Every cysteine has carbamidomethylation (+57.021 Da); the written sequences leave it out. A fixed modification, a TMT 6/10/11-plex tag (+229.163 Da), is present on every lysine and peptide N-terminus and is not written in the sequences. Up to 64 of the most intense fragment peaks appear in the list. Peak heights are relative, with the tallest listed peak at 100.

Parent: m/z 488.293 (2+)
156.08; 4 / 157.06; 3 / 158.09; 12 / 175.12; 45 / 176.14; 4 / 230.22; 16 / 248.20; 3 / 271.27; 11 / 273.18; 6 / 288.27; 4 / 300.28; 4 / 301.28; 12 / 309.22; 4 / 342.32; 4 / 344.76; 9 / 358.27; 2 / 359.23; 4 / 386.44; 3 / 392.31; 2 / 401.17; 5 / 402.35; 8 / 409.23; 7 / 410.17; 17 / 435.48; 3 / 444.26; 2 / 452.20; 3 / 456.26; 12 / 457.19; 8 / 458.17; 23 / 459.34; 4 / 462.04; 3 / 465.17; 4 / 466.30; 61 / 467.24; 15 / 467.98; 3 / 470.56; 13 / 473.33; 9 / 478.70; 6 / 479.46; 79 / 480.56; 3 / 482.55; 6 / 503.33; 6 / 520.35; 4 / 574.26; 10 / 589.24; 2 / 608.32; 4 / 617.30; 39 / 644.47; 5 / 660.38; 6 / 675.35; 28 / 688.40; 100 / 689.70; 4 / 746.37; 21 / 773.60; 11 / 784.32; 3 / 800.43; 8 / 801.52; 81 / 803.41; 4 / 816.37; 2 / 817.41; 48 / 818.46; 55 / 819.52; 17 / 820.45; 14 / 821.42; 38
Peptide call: ATTNALR, probability 90%; or ATTNAIR, probability 10%
The I/L forms fit the peaks equally well.
Molecular formula: C38[13C]4H75N12[15N]O13
Theoretical neutral mass: 974.5712 Da
Neutral mass: 974.571 Da
Fragment matches for the leading candidate: 175.12 [y1] | 288.27 [y2] | 359.23 [y3] | 473.33 [y4] | 574.26 [y5] | 675.35 [y6] | 301.28 [b1] | 402.35 [b2] | 503.33 [b3] | 617.30 [b4] | 688.40 [b5] | 801.52 [b6] | 158.09 [y1-NH3] | 271.27 [y2-NH3] | 342.32 [y3-NH3] | 456.26 [y4-NH3] | 273.18 [a1] | 660.38 [a5] | 479.46 [precursor-H2O^2]

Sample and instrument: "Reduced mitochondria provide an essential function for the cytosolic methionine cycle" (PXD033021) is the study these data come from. Species of origin: Paratrimastix pyriformis. Conditions of this sample: material: cells; tmt channels: differential centrifugation subcellular fractions (LOPIT). Proteins were proteolysed with trypsin. For these measurements the instrument was Orbitrap Fusion and fragmentation was done by CID. Fragments were measured at unit resolution, so match them within 0.5 m/z.